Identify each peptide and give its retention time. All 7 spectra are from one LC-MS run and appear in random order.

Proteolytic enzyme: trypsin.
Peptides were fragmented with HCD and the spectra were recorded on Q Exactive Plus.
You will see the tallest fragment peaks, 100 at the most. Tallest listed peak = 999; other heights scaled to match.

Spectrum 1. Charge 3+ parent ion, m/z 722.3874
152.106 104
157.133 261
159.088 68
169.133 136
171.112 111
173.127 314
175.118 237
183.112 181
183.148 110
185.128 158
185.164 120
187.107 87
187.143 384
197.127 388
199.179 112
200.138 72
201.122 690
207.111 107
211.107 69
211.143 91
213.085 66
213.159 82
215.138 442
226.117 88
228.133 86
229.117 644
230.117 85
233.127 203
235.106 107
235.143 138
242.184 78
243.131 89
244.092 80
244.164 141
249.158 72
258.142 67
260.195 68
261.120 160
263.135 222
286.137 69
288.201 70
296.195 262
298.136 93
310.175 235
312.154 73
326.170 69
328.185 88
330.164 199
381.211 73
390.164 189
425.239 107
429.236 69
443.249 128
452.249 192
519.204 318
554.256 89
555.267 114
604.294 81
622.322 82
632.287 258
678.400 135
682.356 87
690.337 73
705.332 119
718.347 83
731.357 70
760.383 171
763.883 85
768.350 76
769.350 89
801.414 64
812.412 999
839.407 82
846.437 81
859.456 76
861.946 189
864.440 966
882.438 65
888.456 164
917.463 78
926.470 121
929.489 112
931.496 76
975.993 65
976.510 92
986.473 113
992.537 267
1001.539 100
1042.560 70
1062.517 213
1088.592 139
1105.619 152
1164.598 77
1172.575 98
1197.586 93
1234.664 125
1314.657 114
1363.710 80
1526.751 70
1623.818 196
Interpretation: LTVEVPYEELKPSLDAAYK
Certainty: 99%
Fragment ions: 310.175 = y2 | 381.211 = y3 | 452.249 = y4 | 864.440 = y8 | 992.537 = y9 | 1105.619 = y10 | 1234.664 = y11 | 1363.710 = y12 | 682.356 = y12^2+ | 763.883 = y13^2+ | 1623.818 = y14 | 812.412 = y14^2+ | 861.946 = y15^2+ | 926.470 = y16^2+ | 975.993 = y17^2+ | 215.138 = b2 | 443.249 = b4 | 846.437 = y8-H2O | 1088.592 = y10-NH3 | 917.463 = y16-H2O^2+ | 197.127 = b2-H2O | 296.195 = b3-H2O | 425.239 = b4-H2O | 187.143 = a2 | 312.154 = int(TVE-H2O) | 326.170 = int(EVP) | 328.185 = int(VEV) | 330.164 = int(TVE) | 390.164 = int(PYE) | 519.204 = int(PYEE) | 632.287 = int(PYEEL) | 760.383 = int(PYEELK)
Recorded at 102.9 min

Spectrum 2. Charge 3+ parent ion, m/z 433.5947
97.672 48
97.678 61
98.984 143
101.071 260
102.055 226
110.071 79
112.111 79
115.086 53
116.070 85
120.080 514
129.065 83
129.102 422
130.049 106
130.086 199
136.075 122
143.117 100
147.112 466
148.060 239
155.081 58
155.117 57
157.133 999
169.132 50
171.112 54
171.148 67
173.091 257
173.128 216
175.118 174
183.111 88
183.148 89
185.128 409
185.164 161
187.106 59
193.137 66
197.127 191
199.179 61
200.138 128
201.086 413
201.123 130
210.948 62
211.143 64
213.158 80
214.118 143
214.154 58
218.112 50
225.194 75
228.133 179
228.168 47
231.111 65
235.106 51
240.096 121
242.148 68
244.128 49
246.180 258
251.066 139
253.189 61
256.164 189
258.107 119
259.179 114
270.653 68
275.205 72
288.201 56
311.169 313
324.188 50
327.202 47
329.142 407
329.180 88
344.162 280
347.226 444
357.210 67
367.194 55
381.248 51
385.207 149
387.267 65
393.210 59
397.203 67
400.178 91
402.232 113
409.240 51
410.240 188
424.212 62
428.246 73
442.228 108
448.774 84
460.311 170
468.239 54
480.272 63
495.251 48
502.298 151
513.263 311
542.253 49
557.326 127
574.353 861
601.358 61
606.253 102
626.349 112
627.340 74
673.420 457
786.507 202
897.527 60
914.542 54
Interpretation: AIAEQLVNLTVK
Certainty: 99%
Fragment ions: 147.112 = y1 | 246.180 = y2 | 347.226 = y3 | 460.311 = y4 | 574.353 = y5 | 673.420 = y6 | 786.507 = y7 | 185.128 = b2 | 256.164 = b3 | 385.207 = b4 | 513.263 = b5 | 626.349 = b6 | 129.102 = y1-H2O | 130.086 = y1-NH3 | 557.326 = y5-NH3 | 897.527 = y8-NH3 | 367.194 = b4-H2O | 495.251 = b5-H2O | 157.133 = a2 | 228.168 = a3 | 357.210 = a4 | 311.169 = int(NLT-H2O) | 327.202 = int(LVN) | 329.142 = int(AEQ) | 329.180 = int(NLT) | 428.246 = int(VNLT) | 442.228 = int(IAEQ) | 101.071 = Imm-Q | 102.055 = Imm-E
Recorded at 96.3 min

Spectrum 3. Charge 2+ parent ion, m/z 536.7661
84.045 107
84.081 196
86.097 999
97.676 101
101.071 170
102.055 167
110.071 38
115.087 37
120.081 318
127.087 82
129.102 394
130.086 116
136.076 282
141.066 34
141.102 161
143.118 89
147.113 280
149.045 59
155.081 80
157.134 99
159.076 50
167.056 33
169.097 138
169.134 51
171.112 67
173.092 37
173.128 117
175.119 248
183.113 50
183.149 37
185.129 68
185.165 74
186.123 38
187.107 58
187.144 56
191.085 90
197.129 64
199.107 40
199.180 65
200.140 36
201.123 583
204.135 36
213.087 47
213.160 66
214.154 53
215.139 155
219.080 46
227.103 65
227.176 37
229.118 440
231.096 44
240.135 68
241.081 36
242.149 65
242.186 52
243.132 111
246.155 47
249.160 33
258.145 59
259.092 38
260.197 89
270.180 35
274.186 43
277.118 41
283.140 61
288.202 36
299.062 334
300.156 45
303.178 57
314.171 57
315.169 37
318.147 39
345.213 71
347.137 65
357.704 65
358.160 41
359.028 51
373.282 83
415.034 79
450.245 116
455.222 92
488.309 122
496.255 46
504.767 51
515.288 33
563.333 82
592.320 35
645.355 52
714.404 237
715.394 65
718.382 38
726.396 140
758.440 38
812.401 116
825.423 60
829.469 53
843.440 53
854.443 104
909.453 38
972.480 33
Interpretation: M(+15.99)AQYIFGAR
Certainty: 99%
Fragment ions: 175.119 = y1 | 246.155 = y2 | 303.178 = y3 | 450.245 = y4 | 563.333 = y5 | 726.396 = y6 | 854.443 = y7 | 219.080 = b2 | 347.137 = b3 | 155.081 = b2-CH4SO | 283.140 = b3-CH4SO | 191.085 = a2 | 504.767 = parent-CH4SO^2+ | 84.045 = Imm-Q-NH3 | 86.097 = Imm-L/I | 101.071 = Imm-Q | 120.081 = Imm-F | 136.076 = Imm-Y
Recorded at 57.4 min

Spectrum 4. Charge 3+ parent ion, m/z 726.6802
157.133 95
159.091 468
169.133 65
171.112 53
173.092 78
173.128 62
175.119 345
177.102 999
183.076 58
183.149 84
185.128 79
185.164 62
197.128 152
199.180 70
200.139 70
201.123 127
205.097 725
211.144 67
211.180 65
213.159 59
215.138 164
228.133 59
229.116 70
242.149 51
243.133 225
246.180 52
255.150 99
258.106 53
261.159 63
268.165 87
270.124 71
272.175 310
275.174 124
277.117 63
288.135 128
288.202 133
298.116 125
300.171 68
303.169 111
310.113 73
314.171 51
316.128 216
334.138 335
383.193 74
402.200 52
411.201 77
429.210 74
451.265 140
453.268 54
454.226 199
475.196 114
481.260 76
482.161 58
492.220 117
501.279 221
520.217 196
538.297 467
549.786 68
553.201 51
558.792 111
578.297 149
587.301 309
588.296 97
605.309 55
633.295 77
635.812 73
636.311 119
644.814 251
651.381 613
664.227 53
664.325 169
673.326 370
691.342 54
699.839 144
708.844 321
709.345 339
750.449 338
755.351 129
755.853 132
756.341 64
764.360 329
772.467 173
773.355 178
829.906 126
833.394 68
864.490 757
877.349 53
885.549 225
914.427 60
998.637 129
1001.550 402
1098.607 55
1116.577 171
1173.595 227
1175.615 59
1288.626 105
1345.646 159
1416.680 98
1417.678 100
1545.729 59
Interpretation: GFEWIEAGDGDHNVLSYLR
Certainty: 99%
Fragment ions: 175.119 = y1 | 288.202 = y2 | 451.265 = y3 | 538.297 = y4 | 651.381 = y5 | 750.449 = y6 | 864.490 = y7 | 1001.550 = y8 | 501.279 = y8^2+ | 1116.577 = y9 | 558.792 = y9^2+ | 1173.595 = y10 | 587.301 = y10^2+ | 1288.626 = y11 | 644.814 = y11^2+ | 1345.646 = y12 | 673.326 = y12^2+ | 1416.680 = y13 | 708.844 = y13^2+ | 1545.729 = y14 | 829.906 = y15^2+ | 205.097 = b2 | 334.138 = b3 | 520.217 = b4 | 633.295 = b5 | 549.786 = y9-H2O^2+ | 578.297 = y10-H2O^2+ | 635.812 = y11-H2O^2+ | 664.325 = y12-H2O^2+ | 699.839 = y13-H2O^2+ | 764.360 = y14-H2O^2+ | 914.427 = y16-NH3^2+ | 316.128 = b3-H2O | 177.102 = a2 | 492.220 = a4 | 605.309 = a5 | 173.128 = int(LS-CO) | 185.164 = int(VL-CO) | 201.123 = int(LS) | 213.159 = int(VL) | 215.138 = int(IE-CO) | 243.133 = int(IE) | 258.106 = int(EAG) | 272.175 = int(WI-CO) | 277.117 = int(FE) | 300.171 = int(WI) | 310.113 = int(GDH) | 314.171 = int(IEA) | 411.201 = int(EWI-H2O) | 429.210 = int(EWI) | 159.091 = Imm-W | 709.345 = y13^2+ iso1 | 1417.678 = y13 iso1
Recorded at 114.8 min

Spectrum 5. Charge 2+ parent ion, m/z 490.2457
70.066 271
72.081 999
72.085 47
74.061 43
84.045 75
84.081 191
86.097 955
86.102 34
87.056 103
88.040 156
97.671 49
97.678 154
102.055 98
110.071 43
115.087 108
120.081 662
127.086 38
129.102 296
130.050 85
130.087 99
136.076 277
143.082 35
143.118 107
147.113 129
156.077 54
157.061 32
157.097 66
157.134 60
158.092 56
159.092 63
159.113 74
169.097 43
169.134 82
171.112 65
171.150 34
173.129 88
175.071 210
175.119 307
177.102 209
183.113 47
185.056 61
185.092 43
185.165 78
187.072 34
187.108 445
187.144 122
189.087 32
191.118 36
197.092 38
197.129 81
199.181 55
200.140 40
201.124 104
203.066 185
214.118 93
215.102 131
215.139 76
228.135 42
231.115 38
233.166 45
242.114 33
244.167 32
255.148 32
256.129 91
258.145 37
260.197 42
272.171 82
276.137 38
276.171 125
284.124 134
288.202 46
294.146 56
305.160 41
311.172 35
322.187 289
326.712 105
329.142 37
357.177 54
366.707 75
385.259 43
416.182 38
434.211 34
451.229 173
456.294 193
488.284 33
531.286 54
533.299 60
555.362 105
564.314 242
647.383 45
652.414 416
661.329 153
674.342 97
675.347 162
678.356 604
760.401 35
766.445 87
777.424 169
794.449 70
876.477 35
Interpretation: DSVNLEFR
Certainty: 99%
Fragment ions: 175.119 = y1 | 322.187 = y2 | 451.229 = y3 | 564.314 = y4 | 678.356 = y5 | 777.424 = y6 | 203.066 = b2 | 416.182 = b4 | 158.092 = y1-NH3 | 305.160 = y2-NH3 | 661.329 = y5-NH3 | 760.401 = y6-NH3 | 185.056 = b2-H2O | 284.124 = b3-H2O | 88.040 = a1 | 175.071 = a2 | 159.113 = int(SV-CO) | 169.097 = int(SV-H2O) | 187.108 = int(SV) | 200.140 = int(NL-CO) | 214.118 = int(VN) | 228.135 = int(NL) | 357.177 = int(NLE) | 72.081 = Imm-V | 84.045 = Imm-E-H2O | 86.097 = Imm-L/I | 87.056 = Imm-N | 102.055 = Imm-E | 120.081 = Imm-F
Recorded at 63.4 min

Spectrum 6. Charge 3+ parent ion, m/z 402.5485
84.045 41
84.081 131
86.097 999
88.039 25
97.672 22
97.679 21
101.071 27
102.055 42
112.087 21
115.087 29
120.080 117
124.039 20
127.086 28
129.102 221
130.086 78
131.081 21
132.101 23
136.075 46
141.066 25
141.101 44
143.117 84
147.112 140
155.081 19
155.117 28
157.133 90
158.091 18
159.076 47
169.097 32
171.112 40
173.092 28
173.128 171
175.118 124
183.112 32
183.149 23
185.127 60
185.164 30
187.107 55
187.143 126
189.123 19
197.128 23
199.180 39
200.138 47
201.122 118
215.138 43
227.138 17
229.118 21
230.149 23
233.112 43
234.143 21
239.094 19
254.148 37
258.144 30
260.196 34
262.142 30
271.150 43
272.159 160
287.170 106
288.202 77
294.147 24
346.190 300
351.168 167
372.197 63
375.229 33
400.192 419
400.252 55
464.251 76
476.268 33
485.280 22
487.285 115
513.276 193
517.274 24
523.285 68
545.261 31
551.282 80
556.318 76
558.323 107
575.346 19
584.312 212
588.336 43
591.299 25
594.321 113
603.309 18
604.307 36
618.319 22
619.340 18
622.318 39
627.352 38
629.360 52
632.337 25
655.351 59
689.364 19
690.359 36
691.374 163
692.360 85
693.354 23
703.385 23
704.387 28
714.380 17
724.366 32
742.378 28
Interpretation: RNELAASIGM(+15.99)K
Certainty: 99%
Fragment ions: 147.112 = y1 | 294.147 = y2 | 351.168 = y3 | 464.251 = y4 | 551.282 = y5 | 622.318 = y6 | 693.354 = y7 | 271.150 = b2 | 400.192 = b3 | 513.276 = b4 | 584.312 = b5 | 655.351 = b6 | 742.378 = b7 | 129.102 = y1-H2O | 130.086 = y1-NH3 | 230.149 = y2-CH4SO | 287.170 = y3-CH4SO | 400.252 = y4-CH4SO | 487.285 = y5-CH4SO | 558.323 = y6-CH4SO | 604.307 = y6-H2O | 629.360 = y7-CH4SO | 724.366 = b7-H2O | 372.197 = a3 | 485.280 = a4 | 556.318 = a5 | 627.352 = a6 | 254.148 = int(ASI-H2O) | 258.144 = int(SIG) | 272.159 = int(ASI) | 84.045 = Imm-E-H2O | 84.081 = Imm-K-NH3 | 86.097 = Imm-L/I | 102.055 = Imm-E | 112.087 = Imm-R-NH3
Recorded at 32.4 min

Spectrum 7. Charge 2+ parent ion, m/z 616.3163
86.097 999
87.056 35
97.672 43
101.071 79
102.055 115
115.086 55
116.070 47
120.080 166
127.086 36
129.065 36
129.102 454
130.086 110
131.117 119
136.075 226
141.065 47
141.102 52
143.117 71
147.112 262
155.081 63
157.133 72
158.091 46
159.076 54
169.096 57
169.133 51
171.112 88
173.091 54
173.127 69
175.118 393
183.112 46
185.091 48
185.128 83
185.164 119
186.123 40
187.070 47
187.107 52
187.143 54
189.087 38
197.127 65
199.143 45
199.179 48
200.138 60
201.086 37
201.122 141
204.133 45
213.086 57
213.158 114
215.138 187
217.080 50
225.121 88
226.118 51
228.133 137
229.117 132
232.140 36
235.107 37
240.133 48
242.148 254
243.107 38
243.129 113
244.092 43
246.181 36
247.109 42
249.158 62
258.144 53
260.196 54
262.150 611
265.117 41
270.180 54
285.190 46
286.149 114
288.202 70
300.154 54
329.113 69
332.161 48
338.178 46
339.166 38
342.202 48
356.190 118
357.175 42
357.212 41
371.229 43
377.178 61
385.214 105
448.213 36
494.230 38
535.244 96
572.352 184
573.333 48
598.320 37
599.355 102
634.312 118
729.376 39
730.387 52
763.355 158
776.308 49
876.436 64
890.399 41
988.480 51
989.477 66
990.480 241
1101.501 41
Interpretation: IQNLEVSADSR
Certainty: 99%
Fragment ions: 175.118 = y1 | 262.150 = y2 | 377.178 = y3 | 448.213 = y4 | 535.244 = y5 | 634.312 = y6 | 763.355 = y7 | 876.436 = y8 | 990.480 = y9 | 242.148 = b2 | 356.190 = b3 | 598.320 = b5 | 158.091 = y1-NH3 | 225.121 = b2-NH3 | 338.178 = b3-H2O | 339.166 = b3-NH3 | 240.133 = int(VSA-H2O) | 258.144 = int(VSA) | 342.202 = int(LEV) | 357.175 = int(NLE) | 86.097 = Imm-L/I | 87.056 = Imm-N | 101.071 = Imm-Q | 102.055 = Imm-E
Recorded at 42.4 min